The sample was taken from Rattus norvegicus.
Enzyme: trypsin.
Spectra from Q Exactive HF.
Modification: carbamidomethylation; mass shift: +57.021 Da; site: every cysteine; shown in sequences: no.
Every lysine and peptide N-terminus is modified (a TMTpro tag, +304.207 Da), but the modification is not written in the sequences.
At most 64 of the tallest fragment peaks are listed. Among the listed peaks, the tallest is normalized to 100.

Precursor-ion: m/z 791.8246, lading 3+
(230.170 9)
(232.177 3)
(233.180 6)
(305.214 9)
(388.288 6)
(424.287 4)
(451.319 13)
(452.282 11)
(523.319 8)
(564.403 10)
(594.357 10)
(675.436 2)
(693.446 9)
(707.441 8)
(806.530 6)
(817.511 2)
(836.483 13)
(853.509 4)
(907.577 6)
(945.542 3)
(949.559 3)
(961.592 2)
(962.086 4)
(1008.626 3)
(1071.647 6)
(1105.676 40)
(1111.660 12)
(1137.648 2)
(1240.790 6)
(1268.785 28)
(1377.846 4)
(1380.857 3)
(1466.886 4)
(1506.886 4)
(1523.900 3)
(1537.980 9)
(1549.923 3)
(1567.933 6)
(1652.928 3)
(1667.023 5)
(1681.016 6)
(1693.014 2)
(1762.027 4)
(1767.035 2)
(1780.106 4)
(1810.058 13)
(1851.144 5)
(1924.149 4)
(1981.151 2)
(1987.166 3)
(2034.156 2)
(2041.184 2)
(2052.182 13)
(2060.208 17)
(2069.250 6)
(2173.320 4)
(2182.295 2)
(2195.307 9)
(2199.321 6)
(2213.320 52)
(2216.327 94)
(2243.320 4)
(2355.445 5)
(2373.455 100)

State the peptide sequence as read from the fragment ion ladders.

The neutral mass of the precursor (m/z 791.8246, 3+) is 2372.452 Da.

Start at 19.018 (water plus a proton) and follow the y series from the C-terminus:
y1 451.319: +432.301 = K(+304.21)
y2 564.403: +113.084 = L/I
y3 693.446: +129.043 = E
y4 806.530: +113.084 = L/I
y5 907.577: +101.047 = T
y6 1008.626: +101.049 = T
y7 1105.676: +97.050 = P
y8 1537.980: +432.304 = K(+304.21)
y9 1667.023: +129.043 = E
y10 1780.106: +113.083 = L/I
y11 1851.144: +71.038 = A
Delta mass, final y ion to intact peptide (MH+): 522.32 = a gap (could be A + F, after taking off the terminal +304.21, in either order)

b ions: N-terminus first, starting mass one proton (1.007):
b1 452.282: +451.275 = F with the terminal +304.21
b2 523.319: +71.037 = A
b3 594.357: +71.038 = A
b4 707.441: +113.084 = L/I
b5 836.483: +129.042 = E
b6 1268.785: +432.302 = K(+304.21)
b8 1466.886: +198.101 = a gap (could be P + T, in either order)
b9 1567.933: +101.047 = T
b10 1681.016: +113.083 = L/I
b11 1810.058: +129.042 = E
Difference between MH+ less water and the last b ion: 545.39 = a gap (could be K(+304.21) + L/I, in either order)

Record: peptide FAALEKPTTLELK, matched; mass 2372.450 Da, calculated. The steps do not tell L from I, so the letters chosen there are not shown by the ladders.

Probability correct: 0.99
What each peak is: 451.319 (y1), 564.403 (y2), 693.446 (y3), 806.530 (y4), 907.577 (y5), 1008.626 (y6), 1105.676 (y7), 1537.980 (y8), 1667.023 (y9), 1780.106 (y10), 1851.144 (y11), 961.592 (y12²⁺), 452.282 (b1), 523.319 (b2), 594.357 (b3), 707.441 (b4), 836.483 (b5), 1268.785 (b6), 1466.886 (b8), 1567.933 (b9), 1681.016 (b10), 1810.058 (b11), 675.436 (y3-H2O), 1549.923 (b9-H2O), 424.287 (a1), 1240.790 (a6), 2373.455 (precursor), 305.214 (intact tag), 962.086 (y12²⁺ iso1)